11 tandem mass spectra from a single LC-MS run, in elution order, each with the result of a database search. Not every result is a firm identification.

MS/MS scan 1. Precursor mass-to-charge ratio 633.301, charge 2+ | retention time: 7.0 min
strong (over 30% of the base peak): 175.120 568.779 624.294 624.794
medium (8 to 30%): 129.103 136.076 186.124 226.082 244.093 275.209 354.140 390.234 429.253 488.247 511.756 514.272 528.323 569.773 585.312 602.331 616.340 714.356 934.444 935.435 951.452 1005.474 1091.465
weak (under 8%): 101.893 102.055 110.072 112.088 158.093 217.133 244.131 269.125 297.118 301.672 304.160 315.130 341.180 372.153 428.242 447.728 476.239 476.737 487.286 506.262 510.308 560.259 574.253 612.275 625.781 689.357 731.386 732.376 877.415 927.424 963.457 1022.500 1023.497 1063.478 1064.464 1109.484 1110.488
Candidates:
1. ENAGYEAARER (confidence 99%)
What each peak is: 102.06 [a1]; 112.09 [Imm-R-NH3]; 136.08 [Imm-Y]; 158.09 [y1-NH3]; 175.12 [y1]; 226.08 [b2-H2O]; 244.09 [b2]; 297.12 [b3-H2O]; 301.67 [y5 2+]; 304.16 [y2]; 315.13 [b3]; 354.14 [b4-H2O]; 372.15 [b4]; 447.73 [y7 2+]; 476.24 [y8 2+]; 511.76 [y9 2+]; 514.27 [y4-NH3]; 560.26 [y10-NH3 2+]; 568.78 [y10 2+]; 585.31 [y5-NH3]; 602.33 [y5]; 624.29 [precursor-H2O 2+]; 624.79 [precursor-NH3 2+]; 714.36 [y6-NH3]; 731.39 [y6]; 877.42 [y7-NH3]; 934.44 [y8-NH3]; 951.45 [y8]; 1005.47 [y9-NH3]; 1022.50 [y9]; 1023.50 [y9 13C]; 1063.48 [a10]; 1091.47 [b10]

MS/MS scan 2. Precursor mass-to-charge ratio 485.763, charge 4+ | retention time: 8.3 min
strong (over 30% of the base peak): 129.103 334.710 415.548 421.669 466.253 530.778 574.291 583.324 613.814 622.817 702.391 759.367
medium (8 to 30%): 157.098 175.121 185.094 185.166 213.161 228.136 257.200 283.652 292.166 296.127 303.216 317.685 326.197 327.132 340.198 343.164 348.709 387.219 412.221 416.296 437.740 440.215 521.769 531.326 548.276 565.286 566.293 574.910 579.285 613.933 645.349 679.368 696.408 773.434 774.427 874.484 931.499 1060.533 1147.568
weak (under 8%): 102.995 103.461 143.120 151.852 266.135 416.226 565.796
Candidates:
1. KKPNDIPSEGTAGNDIKR (confidence 99%)
What each peak is: 129.10 [b2 2+]; 157.10 [internal-PS-CO]; 175.12 [y1]; 185.09 [internal-PS]; 257.20 [b2]; 283.65 [b5-NH3 2+]; 292.17 [b5 2+]; 303.22 [y2]; 327.13 [internal-PND]; 340.20 [b6-NH3 2+]; 343.16 [internal-NDI]; 348.71 [b6 2+]; 387.22 [y7 2+]; 415.55 [y12 3+]; 416.30 [y3]; 437.74 [y8 2+]; 440.22 [internal-PNDI]; 466.25 [y9 2+]; 521.77 [y10-H2O 2+]; 530.78 [y10 2+]; 531.33 [y4]; 565.29 [y11-H2O 2+]; 566.29 [b5-NH3]; 574.29 [y11 2+]; 583.32 [b5]; 613.81 [y12-H2O 2+]; 622.82 [y12 2+]; 679.37 [y13 2+]; 696.41 [b6]; 702.39 [y6]; 773.43 [y7]; 874.48 [y8]; 931.50 [y9]; 1060.53 [y10]; 1147.57 [y11]

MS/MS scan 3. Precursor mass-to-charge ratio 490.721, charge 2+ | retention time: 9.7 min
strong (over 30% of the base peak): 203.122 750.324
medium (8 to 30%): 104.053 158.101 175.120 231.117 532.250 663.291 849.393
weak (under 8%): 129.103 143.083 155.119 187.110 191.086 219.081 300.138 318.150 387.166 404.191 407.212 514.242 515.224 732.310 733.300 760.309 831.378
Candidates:
1. MVSMQNDR (confidence 99%)
What each peak is: 104.05 [Imm-M]; 175.12 [y1]; 187.11 [internal-VS]; 191.09 [internal-SM-CO]; 203.12 [a2]; 219.08 [internal-SM]; 231.12 [b2]; 300.14 [b3-H2O]; 318.15 [b3]; 387.17 [y3-NH3]; 404.19 [y3]; 514.24 [y4-H2O]; 515.22 [y4-NH3]; 532.25 [y4]; 663.29 [y5]; 732.31 [y6-H2O]; 733.30 [y6-NH3]; 750.32 [y6]; 831.38 [y7-H2O]; 849.39 [y7]

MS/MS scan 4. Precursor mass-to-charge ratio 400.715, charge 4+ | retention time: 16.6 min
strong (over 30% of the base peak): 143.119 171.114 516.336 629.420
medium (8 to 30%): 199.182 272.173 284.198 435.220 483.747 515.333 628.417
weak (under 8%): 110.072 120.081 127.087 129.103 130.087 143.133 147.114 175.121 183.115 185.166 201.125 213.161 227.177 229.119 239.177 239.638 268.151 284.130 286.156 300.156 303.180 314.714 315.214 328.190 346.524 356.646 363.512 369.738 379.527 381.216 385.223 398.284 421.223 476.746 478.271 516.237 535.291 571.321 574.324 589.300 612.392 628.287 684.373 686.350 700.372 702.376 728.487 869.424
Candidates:
1. IREFHGEPVGPSFK (confidence 90%)
What each peak is: 110.07 [Imm-H]; 120.08 [Imm-F]; 127.09 [b2-NH3 2+]; 129.10 [y1-H2O]; 130.09 [y1-NH3]; 147.11 [y1]; 239.64 [y4 2+]; 268.15 [y5 2+]; 381.22 [y3]; 435.22 [b7 2+]; 478.27 [y4]; 483.75 [b8 2+]; 535.29 [y5]; 869.42 [b7]

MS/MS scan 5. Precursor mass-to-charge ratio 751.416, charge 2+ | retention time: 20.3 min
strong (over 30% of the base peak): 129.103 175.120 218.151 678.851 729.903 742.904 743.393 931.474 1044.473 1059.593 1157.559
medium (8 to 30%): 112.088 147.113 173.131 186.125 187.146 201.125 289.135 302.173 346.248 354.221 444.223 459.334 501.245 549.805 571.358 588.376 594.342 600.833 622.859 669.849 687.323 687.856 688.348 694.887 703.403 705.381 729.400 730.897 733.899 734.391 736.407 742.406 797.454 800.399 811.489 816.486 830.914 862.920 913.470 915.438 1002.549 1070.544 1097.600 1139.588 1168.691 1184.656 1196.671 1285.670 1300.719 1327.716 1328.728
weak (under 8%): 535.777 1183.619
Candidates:
1. SLTLRPEATAGVMR (confidence 99%)
What each peak is: 112.09 [Imm-R-NH3]; 173.13 [a2]; 175.12 [y1]; 201.13 [b2]; 289.14 [y2-NH3]; 302.17 [b3]; 535.78 [y10-NH3 2+]; 571.36 [b5]; 600.83 [y11 2+]; 688.35 [y7-NH3]; 705.38 [y7]; 742.41 [precursor-H2O 2+]; 742.90 [precursor-NH3 2+]; 797.45 [b7]; 913.47 [y9-H2O]; 931.47 [y9]; 1070.54 [y10-NH3]; 1097.60 [b11]; 1183.62 [y11-NH3]; 1196.67 [b12]; 1327.72 [b13]; 1328.73 [b13 13C]

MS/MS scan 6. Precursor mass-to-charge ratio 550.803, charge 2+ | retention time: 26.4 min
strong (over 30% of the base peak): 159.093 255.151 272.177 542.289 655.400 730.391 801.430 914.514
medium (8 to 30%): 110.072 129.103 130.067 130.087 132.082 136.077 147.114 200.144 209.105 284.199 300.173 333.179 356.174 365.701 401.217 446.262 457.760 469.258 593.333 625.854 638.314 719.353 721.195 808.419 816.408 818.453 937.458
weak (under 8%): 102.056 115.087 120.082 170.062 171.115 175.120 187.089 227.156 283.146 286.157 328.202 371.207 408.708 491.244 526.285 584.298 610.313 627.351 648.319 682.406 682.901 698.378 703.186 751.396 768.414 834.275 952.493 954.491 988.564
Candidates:
1. WLAHFLGEK (confidence 99%)
What each peak is: 102.06 [Imm-E]; 110.07 [Imm-H]; 120.08 [Imm-F]; 129.10 [y1-H2O]; 130.09 [y1-NH3]; 147.11 [y1]; 159.09 [Imm-W]; 171.12 [internal-LG]; 209.11 [internal-AH]; 272.18 [a2]; 300.17 [b2]; 333.18 [y3]; 356.17 [internal-AHF]; 365.70 [y6 2+]; 371.21 [b3]; 401.22 [y7 2+]; 446.26 [y4]; 457.76 [y8 2+]; 469.26 [internal-LAHF]; 542.29 [precursor-NH3 2+]; 593.33 [y5]; 730.39 [y6]; 768.41 [b6]; 801.43 [y7]; 914.51 [y8]; 954.49 [b8]

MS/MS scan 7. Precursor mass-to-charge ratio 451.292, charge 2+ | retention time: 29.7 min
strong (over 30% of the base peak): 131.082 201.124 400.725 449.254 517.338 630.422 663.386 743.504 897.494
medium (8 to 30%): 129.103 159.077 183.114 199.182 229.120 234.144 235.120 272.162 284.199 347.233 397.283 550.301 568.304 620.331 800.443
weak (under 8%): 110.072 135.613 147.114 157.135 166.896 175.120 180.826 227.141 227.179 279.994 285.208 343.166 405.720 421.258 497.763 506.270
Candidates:
1. SAILGLLSK (confidence 99%)
What each peak is: 129.10 [y1-H2O]; 131.08 [a2]; 147.11 [y1]; 159.08 [b2]; 183.11 [internal-LS-H2O]; 201.12 [internal-LS]; 234.14 [y2]; 272.16 [b3]; 284.20 [internal-ILG]; 347.23 [y3]; 397.28 [internal-ILGL]; 517.34 [y5]; 630.42 [y6]; 743.50 [y7]

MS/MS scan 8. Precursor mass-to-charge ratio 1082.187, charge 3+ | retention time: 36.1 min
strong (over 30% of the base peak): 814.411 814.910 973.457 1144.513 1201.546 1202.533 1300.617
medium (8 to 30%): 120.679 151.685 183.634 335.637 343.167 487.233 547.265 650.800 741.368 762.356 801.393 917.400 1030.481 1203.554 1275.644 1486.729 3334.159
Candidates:
1. LNDILKNDPDVENFMSVVGGGGPNNTSNNGR (confidence 90%)
What each peak is: 343.17 [b3]; 487.23 [y9 2+]; 547.27 [y5]; 762.36 [y7]; 814.41 [b14 2+]; 814.91 [b14 2+ 13C]; 973.46 [y9]; 1030.48 [y10]; 1144.51 [y12]; 1201.55 [y13]; 1300.62 [y14]; 1486.73 [y16]

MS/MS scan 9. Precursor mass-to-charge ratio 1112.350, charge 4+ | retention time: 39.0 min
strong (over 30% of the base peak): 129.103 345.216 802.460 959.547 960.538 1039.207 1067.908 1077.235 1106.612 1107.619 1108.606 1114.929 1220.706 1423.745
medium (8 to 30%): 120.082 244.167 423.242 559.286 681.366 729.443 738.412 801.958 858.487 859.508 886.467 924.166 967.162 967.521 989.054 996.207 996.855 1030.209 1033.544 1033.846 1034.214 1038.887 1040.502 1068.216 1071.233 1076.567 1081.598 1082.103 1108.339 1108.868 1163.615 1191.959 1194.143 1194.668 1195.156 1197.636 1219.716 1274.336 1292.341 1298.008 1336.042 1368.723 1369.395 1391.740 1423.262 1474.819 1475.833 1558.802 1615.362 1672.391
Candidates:
1. FKFPIRTTPEGSIKPFEGKPEPGDLESELLFTETALVTPK (confidence 90%)
What each peak is: 120.08 [Imm-F]; 129.10 [y1-H2O]; 244.17 [y2]; 345.22 [y3]; 423.24 [b3]; 681.37 [b12 2+]; 729.44 [y7]; 801.96 [b14 2+]; 802.46 [b14 2+ 13C]; 858.49 [y8]; 959.55 [y9]; 1038.89 [b28 3+]; 1076.57 [b29 3+]; 1077.24 [y30 3+]; 1106.61 [y10]; 1107.62 [y10 13C]; 1194.14 [b21 2+]; 1219.72 [y11]; 1474.82 [b13]; 1475.83 [b13 13C]; 1615.36 [y30 2+]

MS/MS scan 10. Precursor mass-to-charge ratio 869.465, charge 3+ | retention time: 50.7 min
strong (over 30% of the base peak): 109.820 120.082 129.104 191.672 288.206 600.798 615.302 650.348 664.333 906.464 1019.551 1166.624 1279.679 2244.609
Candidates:
1. KAWKGSGETDPAVLFLELLESGMK (confidence 60%)
What each peak is: 120.08 [Imm-F]; 129.10 [y1-H2O]; 664.33 [y6]; 906.46 [y8]; 1019.55 [y9]; 1166.62 [y10]; 1279.68 [y11]

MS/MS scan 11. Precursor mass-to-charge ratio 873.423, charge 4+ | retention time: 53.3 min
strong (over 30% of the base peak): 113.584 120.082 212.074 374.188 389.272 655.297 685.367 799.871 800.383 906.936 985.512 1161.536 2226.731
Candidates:
1. LGFDHIFDTDFAADLTIM(+15.99)EEGSEFLDRLTR (confidence 60%)
What each peak is: 120.08 [Imm-F]; 799.87 [y13 2+]; 906.94 [y15 2+]; 1161.54 [b10]

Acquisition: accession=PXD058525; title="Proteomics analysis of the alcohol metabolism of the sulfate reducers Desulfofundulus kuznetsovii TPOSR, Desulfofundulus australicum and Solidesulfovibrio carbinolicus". Experimental condition: material: cells; genotype: wild type; treatment: electron donor: ethanol; dose: 20 mM; medium: sulfate basal medium with cobalt and vitamin B12; time: mid-exponential phase. The proteins underwent trypsin digestion. MS/MS on Orbitrap Exploris 480, fragmentation by HCD.